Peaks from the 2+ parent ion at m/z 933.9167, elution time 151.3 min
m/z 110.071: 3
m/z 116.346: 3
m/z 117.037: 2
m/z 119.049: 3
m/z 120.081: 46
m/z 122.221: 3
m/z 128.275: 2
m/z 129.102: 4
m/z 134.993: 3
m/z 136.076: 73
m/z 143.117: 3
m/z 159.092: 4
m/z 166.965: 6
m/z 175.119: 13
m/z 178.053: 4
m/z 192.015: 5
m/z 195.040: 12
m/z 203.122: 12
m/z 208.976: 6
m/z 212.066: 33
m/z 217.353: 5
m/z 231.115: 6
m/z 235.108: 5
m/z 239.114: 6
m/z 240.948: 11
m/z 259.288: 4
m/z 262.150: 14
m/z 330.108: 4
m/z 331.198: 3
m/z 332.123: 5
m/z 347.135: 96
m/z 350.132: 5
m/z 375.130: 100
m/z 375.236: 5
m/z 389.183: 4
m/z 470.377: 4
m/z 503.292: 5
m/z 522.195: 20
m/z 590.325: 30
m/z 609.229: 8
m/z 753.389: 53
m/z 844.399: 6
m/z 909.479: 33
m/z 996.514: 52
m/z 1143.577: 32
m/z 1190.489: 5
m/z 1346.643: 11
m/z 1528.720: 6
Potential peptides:
1. ND[Dehydrated]YFSDFSGVYSQISR, probability 0.90
Mods: dehydration on D2 | Molecular formula: C84H115N21O28 | Calculated monoisotopic mass: 1865.8220 Da | Error: -1.7 ppm | Matched intensity: 82% | Backbone bonds with an ion: 13 of 15 | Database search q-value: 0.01 | Residues the ladder does not order: N1-D2, G9-V10
Annotation:
- b3, 375.130
- a3, 347.135
- Y immonium, 136.076
- y6, 753.389
- y9, 996.514
- F immonium, 120.081
- y8, 909.479
- b2, 212.066
- y10, 1143.577
- y5, 590.325
- b4, 522.195
- y2, 262.150
- y1, 175.119
- b2-NH3, 195.040
- b5, 609.229
- internal FS, 235.108
- internal FSD-H2O, 332.123
- y4, 503.292
- internal FSD, 350.132
- y3, 375.236

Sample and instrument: Proteins were cut into peptides with trypsin. Measured on Q Exactive HF.